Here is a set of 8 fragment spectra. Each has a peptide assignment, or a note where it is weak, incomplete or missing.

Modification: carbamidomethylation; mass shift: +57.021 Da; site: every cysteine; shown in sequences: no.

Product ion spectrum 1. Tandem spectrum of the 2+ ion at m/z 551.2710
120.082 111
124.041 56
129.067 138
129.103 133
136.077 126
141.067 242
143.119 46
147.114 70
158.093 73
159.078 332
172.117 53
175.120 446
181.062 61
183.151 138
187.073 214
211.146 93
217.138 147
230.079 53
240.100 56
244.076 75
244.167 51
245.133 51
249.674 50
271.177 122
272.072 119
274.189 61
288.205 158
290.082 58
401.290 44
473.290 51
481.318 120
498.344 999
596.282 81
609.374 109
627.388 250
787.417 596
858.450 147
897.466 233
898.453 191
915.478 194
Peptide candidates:
1. GEQCEPILR (0.99)
Annotation:
mz,ion
158.093,y1-NH3
159.078,a2
175.120,y1
183.151,int PI-CO
187.073,b2
211.146,int PI
249.674,y4^2+
271.177,y2-NH3
272.072,int CE-H2O
288.205,y2
290.082,int CE
401.290,y3
481.318,y4-NH3
498.344,y4
609.374,y5-H2O
627.388,y5
787.417,y6
897.466,y7-H2O
898.453,y7-NH3
915.478,y7

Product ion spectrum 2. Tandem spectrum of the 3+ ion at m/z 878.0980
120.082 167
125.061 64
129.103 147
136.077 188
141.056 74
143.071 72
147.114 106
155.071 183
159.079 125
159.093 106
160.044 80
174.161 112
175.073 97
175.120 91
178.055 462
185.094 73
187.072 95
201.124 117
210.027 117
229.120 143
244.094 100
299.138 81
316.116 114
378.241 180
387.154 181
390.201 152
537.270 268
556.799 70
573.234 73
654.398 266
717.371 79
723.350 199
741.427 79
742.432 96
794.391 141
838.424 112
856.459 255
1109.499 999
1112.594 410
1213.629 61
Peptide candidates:
1. SSSSTPNSPVTSSSLTPGQISAHFQK (0.60)
Annotation:
mz,ion
120.082,imm(F)
129.103,y1-H2O
147.114,y1
175.073,b2
244.094,b3-H2O
556.799,y10^2+
717.371,y6
1112.594,y10
1213.629,y11

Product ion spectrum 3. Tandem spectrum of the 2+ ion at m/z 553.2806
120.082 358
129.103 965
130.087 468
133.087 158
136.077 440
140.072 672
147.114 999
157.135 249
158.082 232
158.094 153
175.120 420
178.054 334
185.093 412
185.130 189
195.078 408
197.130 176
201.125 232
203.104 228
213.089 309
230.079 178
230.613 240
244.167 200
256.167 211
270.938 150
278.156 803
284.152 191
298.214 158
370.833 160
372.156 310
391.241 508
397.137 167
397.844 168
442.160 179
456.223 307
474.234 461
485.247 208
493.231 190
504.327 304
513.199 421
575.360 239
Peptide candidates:
1. ETDNAAIIMK (0.99)
Annotation:
mz,ion
129.103,y1-H2O
130.087,y1-NH3
147.114,y1
203.104,a2
213.089,b2-H2O
256.167,int AAI
278.156,y2
298.214,int AII
372.156,int DNAA
391.241,y3
442.160,b4-H2O
504.327,y4
513.199,b5-H2O
575.360,y5

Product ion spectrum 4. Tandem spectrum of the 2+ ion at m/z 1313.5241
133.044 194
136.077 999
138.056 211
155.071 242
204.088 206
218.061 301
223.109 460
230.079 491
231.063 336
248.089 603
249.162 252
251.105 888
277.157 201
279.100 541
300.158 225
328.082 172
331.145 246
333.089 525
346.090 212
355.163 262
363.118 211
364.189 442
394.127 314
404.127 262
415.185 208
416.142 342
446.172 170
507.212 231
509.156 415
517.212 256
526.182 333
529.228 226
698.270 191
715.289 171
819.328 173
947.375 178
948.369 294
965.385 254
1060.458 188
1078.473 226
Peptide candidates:
1. SYLADNDGEIYDDIADGCIYDND (0.90)
Annotation:
mz,ion
133.044,imm(C(cam))
136.077,imm(Y)
218.061,int GC
223.109,a2
230.079,y2-H2O
231.063,y2-NH3
248.089,y2
249.162,int YL-CO
251.105,b2
277.157,int YL
279.100,int YD
300.158,int LAD
331.145,int GCI
333.089,int DGC
346.090,y3-NH3
363.118,y3
364.189,b3
394.127,int YDD
404.127,int ADGC
415.185,int DGEI
416.142,int ADND
446.172,int DGCI
507.212,int IYDD
509.156,y4-NH3
526.182,y4
819.328,b8-NH3
947.375,b9-H2O
948.369,b9-NH3
965.385,b9
1060.458,b10-H2O
1078.473,b10

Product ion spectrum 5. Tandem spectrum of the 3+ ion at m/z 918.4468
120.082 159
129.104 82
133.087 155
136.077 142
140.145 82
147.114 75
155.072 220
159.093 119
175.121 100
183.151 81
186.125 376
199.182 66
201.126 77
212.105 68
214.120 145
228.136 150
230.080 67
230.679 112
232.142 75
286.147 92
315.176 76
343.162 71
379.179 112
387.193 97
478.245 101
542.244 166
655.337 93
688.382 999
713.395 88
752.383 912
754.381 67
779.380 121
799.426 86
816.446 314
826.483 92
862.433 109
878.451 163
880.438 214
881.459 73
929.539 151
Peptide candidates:
1. NVTGLDLLSSVDGGTSDEIQPLYM[Oxidation]GR (0.90)
Annotation:
mz,ion
136.077,imm(Y)
175.121,y1
186.125,a2
214.120,b2
230.080,int DGG
232.142,y2
379.179,y3
387.193,int TGLD
478.245,y4-CH4SO
542.244,y4
688.382,y6-CH4SO
713.395,b7
752.383,y6
816.446,y7-CH4SO
880.438,y7

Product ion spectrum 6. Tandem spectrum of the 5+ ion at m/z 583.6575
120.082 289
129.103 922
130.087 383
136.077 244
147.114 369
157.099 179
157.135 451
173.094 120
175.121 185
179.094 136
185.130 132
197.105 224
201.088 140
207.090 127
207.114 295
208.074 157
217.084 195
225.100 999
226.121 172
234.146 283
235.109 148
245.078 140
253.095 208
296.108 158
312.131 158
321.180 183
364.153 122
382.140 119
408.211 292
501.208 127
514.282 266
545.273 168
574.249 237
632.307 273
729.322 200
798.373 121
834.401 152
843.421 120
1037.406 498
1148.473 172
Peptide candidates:
1. LPSHSFEIDHEDADKDEDTTSHSSSK (0.90)
Annotation:
mz,ion
120.082,imm(F)
129.103,y1-H2O
130.087,y1-NH3
147.114,y1
234.146,y2
312.131,int SHS
321.180,y3
364.153,int SFE
382.140,int DHE
408.211,y4
545.273,y5
632.307,y6
729.322,p^4+
834.401,y8

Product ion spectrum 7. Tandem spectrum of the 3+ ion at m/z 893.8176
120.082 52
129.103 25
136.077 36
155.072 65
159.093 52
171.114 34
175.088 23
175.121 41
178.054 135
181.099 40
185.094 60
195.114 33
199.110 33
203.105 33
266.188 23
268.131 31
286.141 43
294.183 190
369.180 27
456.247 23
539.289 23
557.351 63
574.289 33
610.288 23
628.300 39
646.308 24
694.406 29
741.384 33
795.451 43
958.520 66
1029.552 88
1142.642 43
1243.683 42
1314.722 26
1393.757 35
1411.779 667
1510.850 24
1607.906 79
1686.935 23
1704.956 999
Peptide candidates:
1. TTTTTTGLPTPPVPATLAYTHPALTR (0.99)
Annotation:
mz,ion
136.077,imm(Y)
171.114,int GL
175.121,y1
181.099,int PT-H2O
185.094,b2-H2O
195.114,int PP
199.110,int PT
203.105,b2
286.141,b3-H2O
294.183,int PPV
557.351,y5
646.308,b7-H2O
694.406,y6
795.451,y7
958.520,y8
1029.552,y9
1142.642,y10
1243.683,y11
1314.722,y12
1393.757,y13-H2O
1411.779,y13
1510.850,y14
1607.906,y15
1686.935,y16-H2O
1704.956,y16

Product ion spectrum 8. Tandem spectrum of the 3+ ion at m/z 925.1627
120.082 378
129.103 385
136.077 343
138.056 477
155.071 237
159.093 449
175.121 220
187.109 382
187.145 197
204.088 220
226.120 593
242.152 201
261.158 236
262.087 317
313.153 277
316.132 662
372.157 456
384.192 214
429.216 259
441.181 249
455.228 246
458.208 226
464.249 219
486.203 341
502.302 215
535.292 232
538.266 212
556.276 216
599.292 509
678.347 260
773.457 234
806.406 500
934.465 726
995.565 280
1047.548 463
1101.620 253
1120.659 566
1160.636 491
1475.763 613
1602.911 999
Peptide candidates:
1. QLM[Oxidation]NLPQSAATPALSNPHLTAVLQNK (0.60)
Annotation:
mz,ion
129.103,y1-H2O
242.152,b2
261.158,y2
313.153,int PQS
384.192,int PQSA
455.228,int PQSAA
486.203,b4-NH3
502.302,y4
556.276,int PQSAAT
599.292,b5-NH3
773.457,y7
1120.659,y10
1602.911,y15

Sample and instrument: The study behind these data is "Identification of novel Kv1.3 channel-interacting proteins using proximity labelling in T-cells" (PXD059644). The sample is from Homo sapiens. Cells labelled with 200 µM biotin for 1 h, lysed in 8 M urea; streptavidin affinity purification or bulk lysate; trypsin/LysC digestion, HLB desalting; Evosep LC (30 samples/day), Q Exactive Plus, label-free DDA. Digest: trypsin. Charge deconvolution was applied to those fragments whose charge was readable.